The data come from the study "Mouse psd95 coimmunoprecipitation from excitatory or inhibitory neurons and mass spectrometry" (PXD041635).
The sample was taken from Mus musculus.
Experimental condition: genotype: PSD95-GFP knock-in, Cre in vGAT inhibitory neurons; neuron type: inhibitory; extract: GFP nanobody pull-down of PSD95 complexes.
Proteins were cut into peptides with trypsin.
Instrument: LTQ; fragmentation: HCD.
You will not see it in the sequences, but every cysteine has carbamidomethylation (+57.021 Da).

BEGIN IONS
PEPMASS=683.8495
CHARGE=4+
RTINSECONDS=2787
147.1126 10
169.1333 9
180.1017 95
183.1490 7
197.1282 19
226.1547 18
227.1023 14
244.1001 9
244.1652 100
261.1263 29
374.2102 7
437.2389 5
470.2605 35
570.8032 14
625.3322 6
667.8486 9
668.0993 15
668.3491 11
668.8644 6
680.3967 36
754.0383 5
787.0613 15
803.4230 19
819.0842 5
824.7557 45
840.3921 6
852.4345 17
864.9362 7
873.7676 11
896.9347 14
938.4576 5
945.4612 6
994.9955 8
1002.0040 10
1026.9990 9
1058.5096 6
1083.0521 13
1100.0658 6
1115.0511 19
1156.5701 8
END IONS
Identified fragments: y1 +K at 147.1126, y2 +P at 244.1652, y4 +PE at 470.2605, y6 +PL at 680.3967, y19^3+ at 754.0383, y20^3+ +V at 787.0613, y21^3+ +L at 824.7557, y22^3+ +M[+15.9949] at 873.7676, b2 +LM[+15.9949] at 261.1263, b3 +L at 374.2102, b17^2+ at 1026.9990, y2-H2O at 226.1547, b2-CH4SO at 197.1282, prec-CH4SO^4+ at 667.8486, internal EP at 227.1023, internal EPLP at 437.2389, prec-CH4SO^4+ 13C at 668.0993, prec-CH4SO^4+ 13C2 at 668.3491
Top candidate: LM[+15.9949]LVEEELRRDHPAM[+15.9949]AEPLPEPK
Assignment confidence: probable
Formula: C118H194N32O38S2 | Error: +0.6 ppm | Matched intensity: 57% | Species: Mus musculus | Order not shown by the fragments: E5-E17, P18-L19, P20-E21